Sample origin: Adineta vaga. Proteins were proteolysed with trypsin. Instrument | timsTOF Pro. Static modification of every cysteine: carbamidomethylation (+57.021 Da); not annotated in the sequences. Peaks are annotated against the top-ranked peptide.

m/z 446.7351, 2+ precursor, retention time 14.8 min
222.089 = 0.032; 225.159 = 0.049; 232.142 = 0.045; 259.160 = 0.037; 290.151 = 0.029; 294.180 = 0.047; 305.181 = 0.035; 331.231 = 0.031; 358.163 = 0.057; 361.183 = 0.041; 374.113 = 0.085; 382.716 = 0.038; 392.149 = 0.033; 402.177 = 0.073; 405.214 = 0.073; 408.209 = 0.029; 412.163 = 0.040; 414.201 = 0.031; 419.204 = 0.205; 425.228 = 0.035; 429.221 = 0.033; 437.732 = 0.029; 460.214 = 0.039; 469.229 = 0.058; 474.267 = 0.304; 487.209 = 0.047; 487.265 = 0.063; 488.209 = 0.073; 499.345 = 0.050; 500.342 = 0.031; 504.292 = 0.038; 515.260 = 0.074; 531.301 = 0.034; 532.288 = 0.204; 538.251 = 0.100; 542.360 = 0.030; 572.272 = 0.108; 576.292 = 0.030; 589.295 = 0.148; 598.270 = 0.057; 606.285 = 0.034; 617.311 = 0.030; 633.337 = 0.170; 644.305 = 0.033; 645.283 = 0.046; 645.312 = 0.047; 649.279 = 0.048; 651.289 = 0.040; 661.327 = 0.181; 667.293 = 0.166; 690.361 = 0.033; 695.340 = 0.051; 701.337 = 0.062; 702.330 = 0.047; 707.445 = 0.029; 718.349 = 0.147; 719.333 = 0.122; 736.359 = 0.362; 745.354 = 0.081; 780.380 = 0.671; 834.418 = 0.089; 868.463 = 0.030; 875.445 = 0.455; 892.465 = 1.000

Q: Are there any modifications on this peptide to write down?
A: Nope.

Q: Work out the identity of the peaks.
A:
| m/z | ion |
|---|---|
| 232.142 | y2 |
| 361.183 | y3 |
| 474.267 | y4 |
| 589.295 | y5 |
| 736.359 | y6 |
| 419.204 | b3 |
| 532.288 | b4 |
| 661.327 | b5 |
| 718.349 | b6 |
| 572.272 | y5-17 |
| 719.333 | y6-17 |
| 402.177 | b3-17 |
| 515.260 | b4-17 |
| 644.305 | b5-17 |
| 504.292 | a4 |
| 633.337 | a5 |
| 690.361 | a6 |
| 437.732 | p-18^2 |
| 892.465 | p |
| 358.163 | internal DIE |

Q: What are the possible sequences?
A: RFDIEGR, very strong, 99%

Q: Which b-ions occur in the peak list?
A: b3, b4, b5 and b6.

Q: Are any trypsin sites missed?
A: It contains 1, located after R1.

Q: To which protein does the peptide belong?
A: Doublecortin domain-containing protein (XAT740_LOCUS5655, A0A813WQC5, Adineta ricciae), residues 154 to 160 (not unique: other genes encoding it, 2).